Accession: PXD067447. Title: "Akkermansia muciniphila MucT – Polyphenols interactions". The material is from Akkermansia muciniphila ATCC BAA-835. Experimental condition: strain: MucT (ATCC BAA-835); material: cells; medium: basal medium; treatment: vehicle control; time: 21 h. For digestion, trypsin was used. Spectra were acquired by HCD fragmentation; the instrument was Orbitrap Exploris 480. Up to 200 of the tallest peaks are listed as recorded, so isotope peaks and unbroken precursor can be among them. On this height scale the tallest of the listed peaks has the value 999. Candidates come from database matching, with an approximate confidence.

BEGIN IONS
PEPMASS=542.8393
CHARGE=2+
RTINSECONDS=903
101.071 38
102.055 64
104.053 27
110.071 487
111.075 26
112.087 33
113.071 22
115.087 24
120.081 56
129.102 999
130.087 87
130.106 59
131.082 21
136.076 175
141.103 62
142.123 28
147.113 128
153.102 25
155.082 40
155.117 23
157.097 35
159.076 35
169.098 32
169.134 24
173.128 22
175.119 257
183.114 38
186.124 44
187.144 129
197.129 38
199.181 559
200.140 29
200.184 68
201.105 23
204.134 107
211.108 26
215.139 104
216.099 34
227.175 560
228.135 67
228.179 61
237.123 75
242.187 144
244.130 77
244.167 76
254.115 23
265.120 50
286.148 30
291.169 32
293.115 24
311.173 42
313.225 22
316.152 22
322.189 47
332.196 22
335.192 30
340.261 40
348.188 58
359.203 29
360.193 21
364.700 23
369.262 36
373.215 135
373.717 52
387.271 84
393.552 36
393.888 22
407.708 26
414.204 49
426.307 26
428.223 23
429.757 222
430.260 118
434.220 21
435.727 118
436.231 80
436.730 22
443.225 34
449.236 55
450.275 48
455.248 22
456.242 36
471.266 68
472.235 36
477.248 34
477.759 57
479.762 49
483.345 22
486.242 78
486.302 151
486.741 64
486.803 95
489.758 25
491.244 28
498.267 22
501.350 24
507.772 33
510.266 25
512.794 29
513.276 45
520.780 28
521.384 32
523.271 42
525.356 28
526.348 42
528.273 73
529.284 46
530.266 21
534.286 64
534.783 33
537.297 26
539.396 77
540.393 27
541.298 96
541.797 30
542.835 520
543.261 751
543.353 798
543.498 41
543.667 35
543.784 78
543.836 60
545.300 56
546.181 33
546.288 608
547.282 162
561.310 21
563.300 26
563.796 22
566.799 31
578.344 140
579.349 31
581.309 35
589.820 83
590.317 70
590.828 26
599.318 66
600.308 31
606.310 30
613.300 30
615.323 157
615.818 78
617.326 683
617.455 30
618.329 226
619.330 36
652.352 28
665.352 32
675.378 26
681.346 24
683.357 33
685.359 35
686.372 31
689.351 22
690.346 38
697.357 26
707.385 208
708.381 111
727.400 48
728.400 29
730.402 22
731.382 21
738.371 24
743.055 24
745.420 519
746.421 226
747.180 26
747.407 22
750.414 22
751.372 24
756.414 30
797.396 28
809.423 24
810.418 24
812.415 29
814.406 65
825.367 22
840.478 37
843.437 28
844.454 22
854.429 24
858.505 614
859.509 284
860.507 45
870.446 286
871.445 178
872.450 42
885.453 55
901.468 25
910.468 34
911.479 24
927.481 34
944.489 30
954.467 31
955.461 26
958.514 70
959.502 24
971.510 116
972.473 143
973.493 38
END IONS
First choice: ILLKAPTGSGK [confident, 99%]
Theoretical neutral mass: 1083.6652 Da
Error: -1.1 ppm
Bond coverage: 10 of 10
Taxon: Akkermansia muciniphila
Observed mass: 1083.664 Da
Stretches of unproven order: none
Fragment matches:
- y1-H2O, 129.10
- y1-NH3, 130.09
- y1-H2O 13C, 130.11
- internal TG-CO, 131.08
- internal AP-CO, 141.10
- y1, 147.11
- internal TG, 159.08
- internal AP, 169.10
- y2-H2O, 186.12
- a2, 199.18
- internal KA, 200.14
- a2 13C, 200.18
- y2, 204.13
- b2, 227.18
- b2 13C, 228.18
- internal LK, 242.19
- y3, 291.17
- internal LKA, 313.23
- b3, 340.26
- y4, 348.19
- y8-NH3 2+, 364.70
- y8 2+, 373.22
- y8 2+ 13C, 373.72
- internal LLKA, 426.31
- y9 2+, 429.76
- y9 2+ 13C, 430.26
- y5, 449.24
- y10 2+, 486.30
- y10 2+ 13C, 486.80
- b5-H2O, 521.38
- y6-H2O, 528.27
- b5, 539.40
- y6, 546.29
- y7-H2O, 599.32
- y7, 617.33
- y7 13C, 618.33
- y7 13C2, 619.33
- y8, 745.42
- y8 13C, 746.42
- y9, 858.51
- y9 13C, 859.51
- y9 13C2, 860.51